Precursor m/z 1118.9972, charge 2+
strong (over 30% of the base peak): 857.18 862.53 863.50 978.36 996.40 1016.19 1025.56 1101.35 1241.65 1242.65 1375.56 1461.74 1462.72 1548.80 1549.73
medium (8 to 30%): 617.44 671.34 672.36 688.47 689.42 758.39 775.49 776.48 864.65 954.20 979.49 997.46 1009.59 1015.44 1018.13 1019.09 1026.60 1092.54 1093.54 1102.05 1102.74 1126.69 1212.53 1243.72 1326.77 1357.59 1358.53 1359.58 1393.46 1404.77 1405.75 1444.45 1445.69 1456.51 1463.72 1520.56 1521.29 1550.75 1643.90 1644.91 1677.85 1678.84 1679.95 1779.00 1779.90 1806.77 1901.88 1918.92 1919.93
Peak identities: 617.44 -> y6; 671.34 -> b6-H2O; 688.47 -> y7; 758.39 -> b7-H2O; 775.49 -> y8; 862.53 -> y9; 863.50 -> y9 isotope; 954.20 -> y18²⁺; 978.36 -> b9-H2O; 996.40 -> b9; 997.46 -> b9 isotope; 1018.13 -> y19²⁺; 1025.56 -> y10; 1026.60 -> y10 isotope; 1126.69 -> y11; 1212.53 -> b11; 1241.65 -> y12; 1242.65 -> y12 isotope; 1357.59 -> b12-H2O; 1375.56 -> b12; 1404.77 -> y13; 1405.75 -> y13 isotope; 1445.69 -> b13-NH3; 1461.74 -> y14; 1462.72 -> y14 isotope; 1548.80 -> y15; 1677.85 -> y16; 1779.00 -> y17; 1779.90 -> y17 isotope; 1901.88 -> b18-NH3; 1918.92 -> b18; 1919.93 -> b18 isotope
Best match: DSQQTESGYDTYSSANALTAK, probability 0.99
Modifications: none
Elemental formula: C92H141N25O40
Monoisotopic mass: 2235.9768 Da
Share of listed intensity explained: 61%
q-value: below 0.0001
Order taken from the database: D1-S2, N16-L18, T19-K21

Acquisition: Species in the dataset: Bathymodiolus thermophilus and Bathymodiolus azoricus. Recorded for this sample: material: gill tissue. Protein digestion was performed with trypsin. Expect fragment mass errors of up to 0.5 m/z.